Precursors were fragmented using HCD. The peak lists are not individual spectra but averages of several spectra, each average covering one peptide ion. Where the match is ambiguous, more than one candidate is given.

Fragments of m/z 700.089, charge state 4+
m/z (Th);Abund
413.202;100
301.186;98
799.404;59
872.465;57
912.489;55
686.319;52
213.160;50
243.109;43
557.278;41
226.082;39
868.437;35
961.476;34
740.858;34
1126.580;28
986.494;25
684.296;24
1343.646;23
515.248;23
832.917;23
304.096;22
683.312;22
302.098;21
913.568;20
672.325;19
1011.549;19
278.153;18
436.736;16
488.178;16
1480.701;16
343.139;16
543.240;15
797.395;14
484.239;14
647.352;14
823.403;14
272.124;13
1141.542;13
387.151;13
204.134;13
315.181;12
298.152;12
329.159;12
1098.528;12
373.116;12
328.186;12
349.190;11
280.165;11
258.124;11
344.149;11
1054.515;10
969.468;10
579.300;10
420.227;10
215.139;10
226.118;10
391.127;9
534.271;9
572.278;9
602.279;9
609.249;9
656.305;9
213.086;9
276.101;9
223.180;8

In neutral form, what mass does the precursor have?
2796.327 Da, i.e. (m/z − 1.00728) × 4.

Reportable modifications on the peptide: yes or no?
None to report.

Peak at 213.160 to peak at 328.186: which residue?
It works out to 115.026, which fits aspartate (D) (residue mass 115.027).

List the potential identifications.
LVDGMSSWWAAIHGYNHPQLNAAMK (confidence 98%)

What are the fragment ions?
y2 = 278.153 | y3 = 349.190 | y4 = 420.227 | y5 = 534.271 | y6 = 647.352 | y8 = 872.465 | y8++ = 436.736 | y12 = 1343.646 | y12++ = 672.325 | y13 = 1480.701 | y13++ = 740.858 | y14++ = 797.395 | y15++ = 832.917 | y16++ = 868.437 | y17++ = 961.476 | y18++ = 1054.515 | y20++ = 1141.542 | b2 = 213.160 | b3 = 328.186 | internal VDG = 272.124 | internal GMS = 276.101 | internal DGM = 304.096 | internal WAA = 329.159 | internal DGMS = 391.127

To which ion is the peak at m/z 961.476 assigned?
m/z 961.476 = y17++; the last 17 residues (WAAIHGYNHPQLNAAMK), charge 2+.

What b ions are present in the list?
b2 and b3.

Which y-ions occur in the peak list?
y2, y3, y4, y5, y6, y8, y12, y13, y14, y15, y16, y17, y18 and y20.